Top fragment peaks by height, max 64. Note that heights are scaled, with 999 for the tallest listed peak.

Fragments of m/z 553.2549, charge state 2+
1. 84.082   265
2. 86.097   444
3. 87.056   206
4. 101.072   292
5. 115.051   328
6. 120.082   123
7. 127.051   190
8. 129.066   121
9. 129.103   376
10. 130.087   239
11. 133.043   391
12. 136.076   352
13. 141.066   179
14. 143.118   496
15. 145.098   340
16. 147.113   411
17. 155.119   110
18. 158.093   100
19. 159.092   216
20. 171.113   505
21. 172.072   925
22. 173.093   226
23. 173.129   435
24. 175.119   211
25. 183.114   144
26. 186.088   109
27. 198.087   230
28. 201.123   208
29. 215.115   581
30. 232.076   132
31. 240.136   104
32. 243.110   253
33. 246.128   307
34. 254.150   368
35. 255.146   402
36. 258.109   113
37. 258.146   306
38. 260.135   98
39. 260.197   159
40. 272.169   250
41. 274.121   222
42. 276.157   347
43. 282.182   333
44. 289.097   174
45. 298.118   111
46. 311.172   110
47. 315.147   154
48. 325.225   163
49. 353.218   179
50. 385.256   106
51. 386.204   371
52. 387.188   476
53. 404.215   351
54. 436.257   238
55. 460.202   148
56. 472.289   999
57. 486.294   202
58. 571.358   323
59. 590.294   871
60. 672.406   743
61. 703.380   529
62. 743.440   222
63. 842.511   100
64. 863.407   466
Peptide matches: {"GGGAC(+57.02)LWQEK": "very likely"}
PTMs: carbamidomethylation on C5 | Molecular formula: C47H72N14O15S | Theoretical neutral mass: 1104.5022 Da | Mass error: -6.3 ppm | Matched intensity: 47% | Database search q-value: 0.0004 | Taxon: Sordaria macrospora
Annotated peaks: 84.082 -> immonium K-NH3 | 86.097 -> immonium L/I | 87.056 -> a2 | 101.072 -> immonium Q | 115.051 -> b2 | 129.103 -> y1-H2O | 130.087 -> y1-NH3 | 133.043 -> immonium C(cam) | 147.113 -> y1 | 159.092 -> immonium W | 172.072 -> b3 | 186.088 -> int GGA | 215.115 -> a4 | 243.110 -> b4 | 258.146 -> y2-H2O | 276.157 -> y2 | 289.097 -> int GAC(+57.02) | 386.204 -> y3-H2O | 387.188 -> y3-NH3 | 404.215 -> y3 | 460.202 -> int C(+57.02)LW | 590.294 -> y4 | 703.380 -> y5 | 863.407 -> y6

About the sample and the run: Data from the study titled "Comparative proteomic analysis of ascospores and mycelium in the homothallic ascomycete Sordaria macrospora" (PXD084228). The sample is from Sordaria macrospora. The sample: genotype: wild type; medium: SWG medium. Proteins were subjected to digestion with trypsin. Instrument = Q Exactive HF; fragmentation = HCD.